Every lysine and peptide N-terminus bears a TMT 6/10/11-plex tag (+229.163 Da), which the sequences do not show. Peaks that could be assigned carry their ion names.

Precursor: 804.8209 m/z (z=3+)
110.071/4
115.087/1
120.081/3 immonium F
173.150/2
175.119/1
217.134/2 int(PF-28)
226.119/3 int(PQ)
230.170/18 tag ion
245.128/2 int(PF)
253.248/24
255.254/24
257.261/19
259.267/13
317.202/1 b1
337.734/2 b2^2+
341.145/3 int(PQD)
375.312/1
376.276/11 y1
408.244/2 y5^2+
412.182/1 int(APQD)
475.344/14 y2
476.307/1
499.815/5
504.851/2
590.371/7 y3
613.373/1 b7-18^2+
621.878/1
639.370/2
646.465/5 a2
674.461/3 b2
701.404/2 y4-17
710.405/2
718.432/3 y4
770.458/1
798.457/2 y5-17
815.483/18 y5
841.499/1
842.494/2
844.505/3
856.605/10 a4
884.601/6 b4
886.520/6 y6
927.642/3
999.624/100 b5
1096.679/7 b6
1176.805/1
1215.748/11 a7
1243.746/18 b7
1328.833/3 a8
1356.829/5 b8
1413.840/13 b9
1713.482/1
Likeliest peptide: SKPIDPFLGIAPQDVK
Estimated confidence: very strong, 99%
Theoretical neutral mass: 2411.4397 Da
Precursor mass error: +0.5 ppm
Intensity explained: 71%
Protein match: Glucosidase 2 subunit beta (KIW84_073428, A0A9D4VNM4)
Protein's organism: Pisum sativum
Observed mass: 2411.441 Da
Specificity: one end was not made by the enzyme
Order not shown by the fragments: P3-I4

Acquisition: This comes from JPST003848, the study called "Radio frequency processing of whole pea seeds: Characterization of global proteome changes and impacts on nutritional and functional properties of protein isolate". The analysed material came from Lathyrus oleraceus subsp. oleraceus. Conditions of this sample: material: seed protein isolate. The protease used was trypsin. Instrument | Q Exactive.